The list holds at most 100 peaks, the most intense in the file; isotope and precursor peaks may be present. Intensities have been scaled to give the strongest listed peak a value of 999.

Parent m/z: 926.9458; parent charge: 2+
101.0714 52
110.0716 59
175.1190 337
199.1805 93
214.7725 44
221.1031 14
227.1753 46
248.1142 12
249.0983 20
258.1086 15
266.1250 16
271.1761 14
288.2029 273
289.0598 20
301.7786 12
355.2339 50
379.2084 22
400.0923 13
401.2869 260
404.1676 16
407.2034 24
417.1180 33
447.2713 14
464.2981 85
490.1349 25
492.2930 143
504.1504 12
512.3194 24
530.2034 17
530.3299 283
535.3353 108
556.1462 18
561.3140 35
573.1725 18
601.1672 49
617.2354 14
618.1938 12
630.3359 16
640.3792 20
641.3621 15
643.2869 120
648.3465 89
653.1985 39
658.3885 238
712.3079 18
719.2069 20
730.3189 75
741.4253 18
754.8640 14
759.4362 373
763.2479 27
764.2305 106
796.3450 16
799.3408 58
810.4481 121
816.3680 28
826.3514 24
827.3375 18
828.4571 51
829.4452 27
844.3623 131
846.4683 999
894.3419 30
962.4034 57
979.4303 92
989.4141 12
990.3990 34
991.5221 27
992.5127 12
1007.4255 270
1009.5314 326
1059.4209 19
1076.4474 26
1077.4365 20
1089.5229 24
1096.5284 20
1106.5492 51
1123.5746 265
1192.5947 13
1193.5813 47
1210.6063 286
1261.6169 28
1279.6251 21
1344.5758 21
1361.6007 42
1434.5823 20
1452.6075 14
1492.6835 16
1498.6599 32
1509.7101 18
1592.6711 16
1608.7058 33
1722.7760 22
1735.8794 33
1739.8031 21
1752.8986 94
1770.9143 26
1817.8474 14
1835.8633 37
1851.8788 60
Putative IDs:
- IIQHC[Trioxidation]SNYSTQELLR, fairly confident, 90%
Formula: C77H125N23O28S | Precursor mass error: -0.8 ppm | Intensity explained: 80% | Cleavages seen: 14 of 14 | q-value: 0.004 | Protein match: Dynamin-1-like protein (DNM1L, O00429) | Position in protein: 442-456 | Order taken from the database: none
Identified fragments: 175.1190 (y1 +R); 288.2029 (y2 +L); 401.2869 (y3 +L); 530.3299 (y4 +E); 658.3885 (y5 +Q); 759.4362 (y6 +T); 846.4683 (y7 +S); 1009.5314 (y8 +Y); 1123.5746 (y9 +N); 1210.6063 (y10 +S); 1361.6007 (y11 +C[Trioxidation]); 1498.6599 (y12 +H); 1739.8031 (y14 +IQ); 227.1753 (b2 +II); 355.2339 (b3 +Q); 492.2930 (b4 +H); 643.2869 (b5 +C[Trioxidation]); 730.3189 (b6 +S); 844.3623 (b7 +N); 1007.4255 (b8 +Y); 1452.6075 (b12); 271.1761 (y2-NH3); 512.3194 (y4-H2O); 640.3792 (y5-H2O); 641.3621 (y5-NH3); 741.4253 (y6-H2O); 828.4571 (y7-H2O); 829.4452 (y7-NH3); 991.5221 (y8-H2O); 992.5127 (y8-NH3); 1106.5492 (y9-NH3); 1192.5947 (y10-H2O); 1193.5813 (y10-NH3); 1344.5758 (y11-NH3); 1608.7058 (y13-H2O); 1722.7760 (y14-NH3); 712.3079 (b6-H2O); 826.3514 (b7-H2O); 827.3375 (b7-NH3); 989.4141 (b8-H2O); 990.3990 (b8-NH3); 1076.4474 (b9-H2O); 1077.4365 (b9-NH3); 199.1805 (a2); 464.2981 (a4); 816.3680 (a7); 979.4303 (a8); 258.1086 (int(QE)); 266.1250 (int(QH)); 289.0598 (int(HC[Trioxidation])); 379.2084 (int(IQH)); 417.1180 (int(QHC[Trioxidation])); 490.1349 (int(HC[Trioxidation]SN)); 504.1504 (int(QHC[Trioxidation]S)); 530.2034 (int(IQHC[Trioxidation])); 101.0714 (imm(Q)); 110.0716 (imm(H))

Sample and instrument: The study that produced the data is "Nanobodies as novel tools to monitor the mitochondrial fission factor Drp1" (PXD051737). The specimen is from Homo sapiens. Enzyme used for proteolysis: trypsin. Acquisition instrument: Q Exactive HF. Processing: isotope clusters collapsed and converted to charge 1; other peaks left as measured.